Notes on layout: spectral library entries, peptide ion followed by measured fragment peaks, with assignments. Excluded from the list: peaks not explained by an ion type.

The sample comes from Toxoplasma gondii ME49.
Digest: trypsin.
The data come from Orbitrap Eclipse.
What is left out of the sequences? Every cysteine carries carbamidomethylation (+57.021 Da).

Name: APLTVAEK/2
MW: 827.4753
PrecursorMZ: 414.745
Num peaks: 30
84.0441 15 Imm-E-18
84.0804 28 Imm-K-17
86.0960 70 Imm-L/I
102.0546 6 Imm-E
129.1018 43 y(1)-18
130.0857 21 y(1)-17
141.1020 60 a(2)
147.1125 36 y(1)
169.0971 37 b(2)
171.1127 7 int(VA)
173.1287 11 int(TV-28)
183.1491 58 int(PL-28)
187.1436 7 int(LT-28)
201.0860 6 int(AE)
201.1231 11 int(TV)
211.1442 23 int(PL)
215.1387 7 int(LT)
258.1442 16 y(2)-18
272.1629 13 int(TVA)
276.1556 20 y(2)
294.1805 9 int(PLT-18)
312.1922 14 int(PLT)
347.1891 74 y(3)
370.2219 16 y(7)-18^2+
379.2272 69 y(7)^2+
446.2620 22 y(4)
547.3087 100 y(5)
642.3821 13 y(6)-18
660.3942 97 y(6)
757.4453 24 y(7)
Confidence: almost certain, 99%

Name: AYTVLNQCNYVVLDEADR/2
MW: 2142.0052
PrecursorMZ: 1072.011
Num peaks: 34
136.0753 17 Imm-Y
158.0929 7 y(1)-17
173.1285 13 int(TV-28)
175.1190 52 y(1)
183.1132 7 int(TV-18)
201.1227 10 int(TV)
207.1126 21 a(2)
235.1082 37 b(2)
243.1095 8 int(NQ)
290.1482 6 y(2)
318.1457 76 b(3)-18
336.1562 50 b(3)
361.1838 14 y(3)
403.1429 10 int(NQC)
417.2151 37 b(4)-18
435.2257 12 b(4)
472.2137 6 y(4)-18
490.2272 57 y(4)
530.2983 7 b(5)-18
605.2547 37 y(5)
718.3398 48 y(6)
817.4081 73 y(7)
916.4742 48 y(8)
1079.5398 31 y(9)
1193.5801 43 y(10)
1336.5879 13 y(11)-17
1353.6116 94 y(11)
1463.6687 9 y(12)-18
1464.6464 25 y(12)-17
1481.6722 46 y(12)
1578.6819 25 y(13)-17
1595.7158 100 y(13)
1691.7814 15 y(14)-17
1708.8021 57 y(14)
Confidence: almost certain, 99%

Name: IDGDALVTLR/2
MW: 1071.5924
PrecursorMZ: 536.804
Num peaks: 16
86.0959 63 Imm-L/I
175.1189 7 y(1)
201.1219 3 a(2)
229.1180 4 b(2)
288.0823 7 int(DGD)
359.1189 5 int(DGDA)
389.2512 10 y(3)
472.2029 3 b(5)
488.3192 13 y(4)
601.4036 17 y(5)
672.4414 21 y(6)
787.4669 12 y(7)
844.4891 24 y(8)
941.5034 4 y(9)-18
942.4925 4 y(9)-17
959.5153 100 y(9)
Confidence: almost certain, 99%

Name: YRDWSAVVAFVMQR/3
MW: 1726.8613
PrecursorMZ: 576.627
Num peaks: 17
120.0805 90 Imm-F
136.0758 17 Imm-Y
159.0910 21 Imm-W
175.1184 32 y(1)
219.1495 21 int(FV-28)
247.1453 11 int(FV)
318.1813 12 int(VAF)
346.1391 17 b(5)-17^2+
434.2184 45 y(3)
533.2891 46 y(4)
680.3573 90 y(5)
751.3870 96 y(6)
779.3486 77 b(6)
850.4500 64 y(7)
878.4175 100 b(7)
977.4916 30 b(8)
1048.5376 25 b(9)
Confidence: almost certain, 99%

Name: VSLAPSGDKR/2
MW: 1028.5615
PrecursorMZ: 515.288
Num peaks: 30
84.0804 6 Imm-K-17
86.0959 24 Imm-L/I
157.1340 2 int(LA-28)
159.1123 6 a(2)
169.0970 2 b(2)-18
173.1288 3 int(SL-28)
175.1186 9 y(1)
185.1277 3 int(LA)
187.1075 10 b(2)
201.1230 7 int(SL)
256.1288 2 int(APS)
272.1603 6 int(SLA)
282.1813 32 b(3)-18
300.1917 14 b(3)
303.2136 31 y(2)
330.1772 32 y(6)^2+
343.2328 3 a(4)
353.2201 1 b(4)-18
357.1405 5 int(PSGD)
365.6963 10 y(7)^2+
371.2283 5 b(4)
422.2370 5 y(8)^2+
465.7542 7 y(9)^2+
562.2964 7 y(5)
641.3326 3 y(6)-18
642.3229 2 y(6)-17
659.3473 100 y(6)
730.3840 29 y(7)
843.4657 14 y(8)
930.4987 11 y(9)
Confidence: almost certain, 99%

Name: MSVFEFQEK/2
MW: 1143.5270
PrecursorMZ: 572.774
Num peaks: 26
84.0441 6 Imm-E-18
84.0805 7 Imm-K-17
101.0707 9 Imm-Q
102.0546 4 Imm-E
104.0524 32 Imm-M
120.0804 32 Imm-F
129.1016 16 y(1)-18
130.0865 8 y(1)-17
147.1125 10 y(1)
191.0847 32 a(2)
201.0684 15 b(2)-18
219.0799 30 b(2)
219.1497 8 int(VF-28)
247.1442 7 int(VF)
249.1233 12 int(FE-28)
258.1068 7 int(QE)
277.1181 19 int(FE)
300.1371 27 b(3)-18
386.2042 9 y(3)-18
404.2133 13 y(3)
405.1799 7 int(EFQ)
551.2836 42 y(4)
680.3272 38 y(5)
827.3953 100 y(6)
926.4641 39 y(7)
1013.4952 67 y(8)
Confidence: highly likely, 90%